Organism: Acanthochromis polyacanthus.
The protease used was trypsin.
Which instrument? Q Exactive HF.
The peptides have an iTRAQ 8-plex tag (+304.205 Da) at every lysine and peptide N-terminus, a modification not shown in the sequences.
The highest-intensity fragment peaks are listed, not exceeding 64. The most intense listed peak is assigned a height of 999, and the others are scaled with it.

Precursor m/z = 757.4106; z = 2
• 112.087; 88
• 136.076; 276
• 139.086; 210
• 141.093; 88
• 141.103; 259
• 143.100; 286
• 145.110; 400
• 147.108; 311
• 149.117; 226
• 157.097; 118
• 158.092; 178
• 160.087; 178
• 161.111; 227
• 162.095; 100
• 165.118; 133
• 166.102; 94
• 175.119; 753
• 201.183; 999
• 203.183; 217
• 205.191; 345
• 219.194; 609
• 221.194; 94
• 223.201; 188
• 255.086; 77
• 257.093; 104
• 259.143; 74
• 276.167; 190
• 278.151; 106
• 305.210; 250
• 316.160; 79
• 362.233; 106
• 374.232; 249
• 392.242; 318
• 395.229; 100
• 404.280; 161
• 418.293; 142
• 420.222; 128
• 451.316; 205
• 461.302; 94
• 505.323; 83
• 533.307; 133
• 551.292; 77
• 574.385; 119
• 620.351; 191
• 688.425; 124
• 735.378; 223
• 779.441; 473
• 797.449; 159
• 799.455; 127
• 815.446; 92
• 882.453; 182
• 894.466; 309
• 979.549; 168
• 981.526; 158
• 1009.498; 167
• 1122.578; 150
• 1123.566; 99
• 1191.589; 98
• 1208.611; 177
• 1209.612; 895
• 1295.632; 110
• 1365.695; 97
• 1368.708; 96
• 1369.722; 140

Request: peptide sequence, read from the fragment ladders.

The precursor's neutral mass is 1512.807 Da, given m/z 757.4106 and charge 2+.

Reading from the C-terminal end, the y series starts at water plus a proton (19.018):
y1 175.119: +156.101 = R
y(n) 420.222: +245.103 = possibly M + N (order not shown)
y(n) 533.307: +113.085 = L/I
y(n) 779.441: +246.134 = possibly F + V (order not shown)
y(n) 894.466: +115.025 = D
y(n) 1009.498: +115.032 = D
y(n) 1122.578: +113.080 = L/I
Delta mass, final y ion to intact peptide (MH+): 391.24 = S with the terminal +304.21

The b series goes from the N-terminus, and its starting value is a proton (1.007):
b1 392.242: +391.235 = S with the terminal +304.21
b2 505.323: +113.081 = L/I
b3 620.351: +115.028 = D
b4 735.378: +115.027 = D
b5 882.453: +147.075 = F
b6 981.526: +99.073 = V

Result: SLDDFVL[gap 245.103]R, incomplete where a mass is shown. Each L may be isoleucine.

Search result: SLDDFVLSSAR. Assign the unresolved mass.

The gap of 245.103 is SSA, calculated 245.101.
Its calculated mass is 1512.809 Da, and the precursor gives 1512.807.

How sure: 0.99
Peaks accounted for:
175.119 → y1
420.222 → y4
533.307 → y5
779.441 → y7
894.466 → y8
1009.498 → y9
1122.578 → y10
392.242 → b1
505.323 → b2
620.351 → b3
735.378 → b4
882.453 → b5
981.526 → b6
158.092 → y1-NH3
316.160 → y3-NH3
112.087 → immonium R-NH3
305.210 → whole tag